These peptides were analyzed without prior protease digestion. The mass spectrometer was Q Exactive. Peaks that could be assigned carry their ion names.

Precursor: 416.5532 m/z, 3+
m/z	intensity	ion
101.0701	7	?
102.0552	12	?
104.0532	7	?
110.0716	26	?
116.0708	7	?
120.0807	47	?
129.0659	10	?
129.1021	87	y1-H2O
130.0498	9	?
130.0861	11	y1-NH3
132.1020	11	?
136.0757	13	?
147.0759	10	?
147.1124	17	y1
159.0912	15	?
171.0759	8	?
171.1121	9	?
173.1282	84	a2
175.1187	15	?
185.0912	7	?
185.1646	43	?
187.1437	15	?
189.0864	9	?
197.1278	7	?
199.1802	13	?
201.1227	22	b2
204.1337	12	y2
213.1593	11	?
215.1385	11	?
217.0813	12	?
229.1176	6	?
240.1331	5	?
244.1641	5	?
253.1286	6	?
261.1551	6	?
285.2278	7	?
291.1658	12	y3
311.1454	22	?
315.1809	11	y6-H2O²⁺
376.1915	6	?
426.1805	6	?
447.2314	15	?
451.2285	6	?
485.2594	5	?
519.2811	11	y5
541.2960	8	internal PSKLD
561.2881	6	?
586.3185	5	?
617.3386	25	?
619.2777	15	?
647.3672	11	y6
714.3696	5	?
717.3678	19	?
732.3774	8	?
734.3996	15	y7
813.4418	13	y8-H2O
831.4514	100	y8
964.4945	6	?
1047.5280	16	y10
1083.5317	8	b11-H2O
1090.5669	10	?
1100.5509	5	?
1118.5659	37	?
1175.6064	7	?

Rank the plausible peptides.
SLTDPSKLDSGK (confidence 99%)

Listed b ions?
b2.

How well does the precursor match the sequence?
m/z (calc) = 416.5541; error = -2.2 ppm.

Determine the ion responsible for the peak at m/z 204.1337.
The peak at m/z 204.1337 comes from y2, that is, the last 2 residues (GK), charge 1+.

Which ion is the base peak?
m/z 831.4514 represents y8, namely the last 8 residues (PSKLDSGK), charge 1+.